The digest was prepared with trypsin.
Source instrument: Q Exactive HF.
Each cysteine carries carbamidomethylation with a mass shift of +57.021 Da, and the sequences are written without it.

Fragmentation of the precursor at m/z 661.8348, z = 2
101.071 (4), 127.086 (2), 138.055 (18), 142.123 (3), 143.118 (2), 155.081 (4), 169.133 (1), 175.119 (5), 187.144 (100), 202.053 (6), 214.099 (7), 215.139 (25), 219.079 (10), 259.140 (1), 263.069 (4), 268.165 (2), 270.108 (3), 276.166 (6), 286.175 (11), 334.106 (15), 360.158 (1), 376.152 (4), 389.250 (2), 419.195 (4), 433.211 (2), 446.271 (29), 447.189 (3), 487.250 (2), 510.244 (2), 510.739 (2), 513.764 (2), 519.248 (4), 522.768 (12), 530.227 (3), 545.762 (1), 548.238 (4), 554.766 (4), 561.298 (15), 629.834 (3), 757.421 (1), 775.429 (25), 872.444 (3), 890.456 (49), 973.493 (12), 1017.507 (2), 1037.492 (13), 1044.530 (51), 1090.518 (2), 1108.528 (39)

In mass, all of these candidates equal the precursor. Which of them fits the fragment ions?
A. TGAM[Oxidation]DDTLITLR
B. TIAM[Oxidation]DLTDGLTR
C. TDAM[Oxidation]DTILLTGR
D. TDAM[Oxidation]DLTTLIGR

Option B. Counting the matched b and y ions gives 2 for A, 15 for B, 2 for C and 1 for D.

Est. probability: 99%
Identified fragments: y1 = 175.119, a2 = 187.144, b2 = 215.139, int(AM[Oxidation]) = 219.079, y2-NH3 = 259.140, int(M[Oxidation]D) = 263.069, b3-H2O = 268.165, y2 = 276.166, b3 = 286.175, int(AM[Oxidation]D) = 334.106, int(M[Oxidation]DL) = 376.152, y3 = 389.250, b4 = 433.211, y4 = 446.271, int(IAM[Oxidation]D) = 447.189, y9-CH4SO++ = 487.250, y9-H2O++ = 510.244, y9-NH3++ = 510.739, y9++ = 519.248, y10-CH4SO++ = 522.768, b5-H2O = 530.227, y10-H2O++ = 545.762, b5 = 548.238, y10++ = 554.766, y5 = 561.298, p-CH4SO++ = 629.834, y7-H2O = 757.421, y7 = 775.429, y8-H2O = 872.444, y8 = 890.456, y9-CH4SO = 973.493, y9 = 1037.492, y10-CH4SO = 1044.530, y10-H2O = 1090.518, y10 = 1108.528